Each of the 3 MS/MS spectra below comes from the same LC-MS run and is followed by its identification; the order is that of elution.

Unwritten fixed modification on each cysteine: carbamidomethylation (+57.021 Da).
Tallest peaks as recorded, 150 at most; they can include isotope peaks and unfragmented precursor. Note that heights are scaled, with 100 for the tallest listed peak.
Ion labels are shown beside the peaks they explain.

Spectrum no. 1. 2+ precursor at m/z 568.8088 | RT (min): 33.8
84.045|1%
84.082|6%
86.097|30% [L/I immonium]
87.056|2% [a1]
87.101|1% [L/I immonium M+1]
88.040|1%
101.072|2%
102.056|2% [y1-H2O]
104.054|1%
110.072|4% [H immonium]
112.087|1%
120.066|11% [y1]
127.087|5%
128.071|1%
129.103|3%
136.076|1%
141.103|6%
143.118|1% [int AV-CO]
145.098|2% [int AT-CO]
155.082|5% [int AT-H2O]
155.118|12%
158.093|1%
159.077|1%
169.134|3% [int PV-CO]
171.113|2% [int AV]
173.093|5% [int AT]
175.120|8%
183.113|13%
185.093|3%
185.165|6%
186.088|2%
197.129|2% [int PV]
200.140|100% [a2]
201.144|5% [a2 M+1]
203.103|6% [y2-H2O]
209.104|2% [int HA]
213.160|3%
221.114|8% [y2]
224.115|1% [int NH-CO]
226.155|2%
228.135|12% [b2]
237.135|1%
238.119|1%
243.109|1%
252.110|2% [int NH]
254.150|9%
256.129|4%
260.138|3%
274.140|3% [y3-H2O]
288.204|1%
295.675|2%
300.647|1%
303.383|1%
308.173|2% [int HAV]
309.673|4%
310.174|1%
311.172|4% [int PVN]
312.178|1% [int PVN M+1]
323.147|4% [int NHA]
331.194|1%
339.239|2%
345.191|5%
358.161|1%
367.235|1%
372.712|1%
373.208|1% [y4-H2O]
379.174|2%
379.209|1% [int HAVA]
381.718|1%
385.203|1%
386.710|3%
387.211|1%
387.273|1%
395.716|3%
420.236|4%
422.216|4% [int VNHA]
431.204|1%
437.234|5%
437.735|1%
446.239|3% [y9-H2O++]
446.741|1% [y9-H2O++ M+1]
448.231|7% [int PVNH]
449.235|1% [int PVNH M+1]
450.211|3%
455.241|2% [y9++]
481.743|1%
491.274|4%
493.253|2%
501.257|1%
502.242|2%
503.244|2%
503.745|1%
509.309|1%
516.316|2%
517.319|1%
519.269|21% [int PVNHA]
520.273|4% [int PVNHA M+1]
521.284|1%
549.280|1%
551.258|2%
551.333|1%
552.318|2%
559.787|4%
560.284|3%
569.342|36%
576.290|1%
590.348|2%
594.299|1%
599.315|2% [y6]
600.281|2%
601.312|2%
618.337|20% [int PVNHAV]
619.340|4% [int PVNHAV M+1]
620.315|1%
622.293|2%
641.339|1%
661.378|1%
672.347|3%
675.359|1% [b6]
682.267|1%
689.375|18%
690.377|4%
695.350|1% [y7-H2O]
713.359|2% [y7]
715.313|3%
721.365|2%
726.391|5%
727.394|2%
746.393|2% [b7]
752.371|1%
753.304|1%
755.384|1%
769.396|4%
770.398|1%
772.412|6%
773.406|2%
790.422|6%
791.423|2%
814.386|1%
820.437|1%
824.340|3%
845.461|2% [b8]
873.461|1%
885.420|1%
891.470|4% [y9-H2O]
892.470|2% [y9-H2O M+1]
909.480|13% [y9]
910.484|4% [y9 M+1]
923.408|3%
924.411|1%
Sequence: NIPVNHAVATT
Match probability: 99%
Error: +3.9 ppm | Termini: one end was not made by the enzyme

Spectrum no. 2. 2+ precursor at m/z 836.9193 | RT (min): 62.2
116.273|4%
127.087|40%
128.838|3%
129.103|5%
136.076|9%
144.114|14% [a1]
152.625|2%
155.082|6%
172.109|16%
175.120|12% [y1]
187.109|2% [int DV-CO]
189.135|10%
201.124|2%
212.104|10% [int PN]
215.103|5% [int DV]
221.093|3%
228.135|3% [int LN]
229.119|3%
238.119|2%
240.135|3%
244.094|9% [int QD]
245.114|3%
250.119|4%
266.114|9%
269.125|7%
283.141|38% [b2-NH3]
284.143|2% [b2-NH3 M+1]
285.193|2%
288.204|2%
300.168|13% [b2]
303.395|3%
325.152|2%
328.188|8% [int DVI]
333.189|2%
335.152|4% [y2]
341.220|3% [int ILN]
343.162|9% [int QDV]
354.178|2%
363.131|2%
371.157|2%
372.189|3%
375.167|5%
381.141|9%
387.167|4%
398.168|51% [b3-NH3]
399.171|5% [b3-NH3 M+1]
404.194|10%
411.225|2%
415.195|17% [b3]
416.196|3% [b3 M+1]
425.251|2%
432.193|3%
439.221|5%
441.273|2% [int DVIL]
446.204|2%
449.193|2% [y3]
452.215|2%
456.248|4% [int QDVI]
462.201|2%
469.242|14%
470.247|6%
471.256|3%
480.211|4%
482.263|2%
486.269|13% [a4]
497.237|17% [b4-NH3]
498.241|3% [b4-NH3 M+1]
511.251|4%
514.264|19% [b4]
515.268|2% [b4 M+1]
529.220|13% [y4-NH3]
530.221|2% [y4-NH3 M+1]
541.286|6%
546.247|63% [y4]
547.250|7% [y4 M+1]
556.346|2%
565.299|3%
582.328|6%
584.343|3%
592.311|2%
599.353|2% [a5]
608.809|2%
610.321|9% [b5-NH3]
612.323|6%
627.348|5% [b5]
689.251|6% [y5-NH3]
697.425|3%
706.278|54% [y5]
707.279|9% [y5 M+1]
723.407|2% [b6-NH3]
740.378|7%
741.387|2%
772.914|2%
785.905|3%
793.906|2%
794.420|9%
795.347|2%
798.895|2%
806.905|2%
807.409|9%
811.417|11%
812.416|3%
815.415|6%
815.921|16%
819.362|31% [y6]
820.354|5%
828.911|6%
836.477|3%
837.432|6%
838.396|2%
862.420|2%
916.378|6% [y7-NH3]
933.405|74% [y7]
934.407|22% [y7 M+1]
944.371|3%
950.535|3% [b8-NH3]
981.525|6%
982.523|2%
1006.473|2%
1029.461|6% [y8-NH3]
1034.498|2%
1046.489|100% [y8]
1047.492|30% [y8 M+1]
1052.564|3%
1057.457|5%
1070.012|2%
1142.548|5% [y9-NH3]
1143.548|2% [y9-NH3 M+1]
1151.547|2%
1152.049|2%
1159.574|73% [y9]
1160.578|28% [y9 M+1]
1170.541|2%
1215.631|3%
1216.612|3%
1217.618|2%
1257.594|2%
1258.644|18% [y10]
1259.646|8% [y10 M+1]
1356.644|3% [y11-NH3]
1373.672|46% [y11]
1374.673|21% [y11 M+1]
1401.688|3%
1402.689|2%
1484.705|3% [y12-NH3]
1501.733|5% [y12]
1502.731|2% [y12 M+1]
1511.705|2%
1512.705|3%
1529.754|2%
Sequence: K(+43.01)QDVILNLCPNCR
Match probability: 85%
Error: +3.3 ppm

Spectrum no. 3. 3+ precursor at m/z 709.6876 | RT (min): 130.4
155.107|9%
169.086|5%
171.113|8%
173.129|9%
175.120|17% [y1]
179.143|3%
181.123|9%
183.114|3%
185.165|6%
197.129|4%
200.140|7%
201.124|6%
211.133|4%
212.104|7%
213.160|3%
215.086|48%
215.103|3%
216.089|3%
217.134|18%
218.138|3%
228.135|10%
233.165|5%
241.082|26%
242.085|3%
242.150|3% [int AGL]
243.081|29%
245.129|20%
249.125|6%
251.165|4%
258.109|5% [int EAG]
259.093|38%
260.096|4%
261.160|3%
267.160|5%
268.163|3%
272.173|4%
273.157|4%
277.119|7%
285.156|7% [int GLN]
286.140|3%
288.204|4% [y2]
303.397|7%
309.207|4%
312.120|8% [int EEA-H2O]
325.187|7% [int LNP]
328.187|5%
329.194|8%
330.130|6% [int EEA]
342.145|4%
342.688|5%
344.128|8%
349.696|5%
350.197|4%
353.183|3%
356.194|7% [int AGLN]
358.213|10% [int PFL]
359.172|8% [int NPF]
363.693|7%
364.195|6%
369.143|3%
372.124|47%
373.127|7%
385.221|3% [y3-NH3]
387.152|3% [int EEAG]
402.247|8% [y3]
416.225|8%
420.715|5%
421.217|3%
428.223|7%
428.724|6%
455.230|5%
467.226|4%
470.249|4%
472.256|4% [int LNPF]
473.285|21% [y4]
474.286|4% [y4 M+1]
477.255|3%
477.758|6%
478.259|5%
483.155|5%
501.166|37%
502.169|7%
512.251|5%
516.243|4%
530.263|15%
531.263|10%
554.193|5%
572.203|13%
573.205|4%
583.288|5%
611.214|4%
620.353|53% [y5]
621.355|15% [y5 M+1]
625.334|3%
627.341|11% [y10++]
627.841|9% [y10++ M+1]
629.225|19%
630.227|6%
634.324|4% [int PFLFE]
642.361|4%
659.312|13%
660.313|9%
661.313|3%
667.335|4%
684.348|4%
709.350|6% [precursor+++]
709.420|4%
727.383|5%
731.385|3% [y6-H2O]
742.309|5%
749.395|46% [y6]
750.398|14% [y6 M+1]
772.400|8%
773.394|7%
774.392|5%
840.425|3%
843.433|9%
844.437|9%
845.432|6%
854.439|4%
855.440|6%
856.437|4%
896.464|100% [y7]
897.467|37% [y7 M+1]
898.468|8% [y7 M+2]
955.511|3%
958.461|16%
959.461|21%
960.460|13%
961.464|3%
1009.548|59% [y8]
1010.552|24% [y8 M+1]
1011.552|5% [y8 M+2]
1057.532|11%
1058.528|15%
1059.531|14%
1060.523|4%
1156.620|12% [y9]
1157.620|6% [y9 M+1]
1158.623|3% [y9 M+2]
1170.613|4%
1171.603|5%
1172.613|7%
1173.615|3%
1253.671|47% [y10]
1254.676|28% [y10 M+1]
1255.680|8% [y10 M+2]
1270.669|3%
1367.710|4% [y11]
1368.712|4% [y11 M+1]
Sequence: CVEEAGLNPFLFEFANIR with an M+1 precursor
Match probability: 99%

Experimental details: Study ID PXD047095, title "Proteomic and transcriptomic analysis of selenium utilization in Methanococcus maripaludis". The sample was obtained from Methanococcus maripaludis. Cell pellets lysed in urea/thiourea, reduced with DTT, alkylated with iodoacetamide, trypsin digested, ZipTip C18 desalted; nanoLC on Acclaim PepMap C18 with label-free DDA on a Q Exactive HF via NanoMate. Recorded for this sample: strain: JJ (DSM 2067); genome: CP026606; material: cells; medium: McSe medium. The proteins underwent trypsin digestion. Fragmentation technique: HCD.